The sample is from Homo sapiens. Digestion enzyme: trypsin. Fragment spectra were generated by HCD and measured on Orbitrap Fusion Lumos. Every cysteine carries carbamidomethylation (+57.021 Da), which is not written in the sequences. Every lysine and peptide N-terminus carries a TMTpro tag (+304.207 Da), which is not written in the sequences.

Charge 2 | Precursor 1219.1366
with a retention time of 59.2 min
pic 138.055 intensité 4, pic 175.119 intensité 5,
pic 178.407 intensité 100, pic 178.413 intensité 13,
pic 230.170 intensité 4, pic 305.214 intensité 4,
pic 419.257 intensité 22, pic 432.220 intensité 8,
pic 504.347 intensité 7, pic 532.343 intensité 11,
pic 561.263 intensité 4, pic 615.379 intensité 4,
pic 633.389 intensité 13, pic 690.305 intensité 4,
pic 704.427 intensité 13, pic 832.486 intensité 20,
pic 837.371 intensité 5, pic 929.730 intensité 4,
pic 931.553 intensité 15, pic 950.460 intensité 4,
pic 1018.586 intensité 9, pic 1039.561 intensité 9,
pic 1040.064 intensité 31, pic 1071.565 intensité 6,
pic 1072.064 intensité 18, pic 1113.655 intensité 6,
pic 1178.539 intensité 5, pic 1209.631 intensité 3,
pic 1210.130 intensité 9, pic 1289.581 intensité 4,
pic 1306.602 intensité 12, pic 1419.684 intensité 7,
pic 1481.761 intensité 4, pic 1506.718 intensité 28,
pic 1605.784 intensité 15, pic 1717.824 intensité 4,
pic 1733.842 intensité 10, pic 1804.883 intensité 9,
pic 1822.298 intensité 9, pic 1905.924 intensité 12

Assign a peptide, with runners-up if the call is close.
NITAQVSIQNNLFEEQER [99%]

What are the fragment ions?
1506.718: y_12; 419.257: b_1; 832.486: b_5; 931.553: b_6; 1605.784: y_13; 704.427: b_4; 633.389: b_3; 1306.602: y_10; 1905.924: y_16; 532.343: b_2; 1733.842: y_14; 1210.130: precursor-H2O++; 1804.883: y_15; 1018.586: b_7; 432.220: y_3; 1419.684: y_11; 504.347: a_2; 1113.655: b_8-H2O; 1178.539: y_9; 175.119: y_1; 837.371: y_6; 561.263: y_4; 690.305: y_5; 950.460: y_7; 615.379: b_3-H2O; 1289.581: y_10-NH3; 305.214: whole tag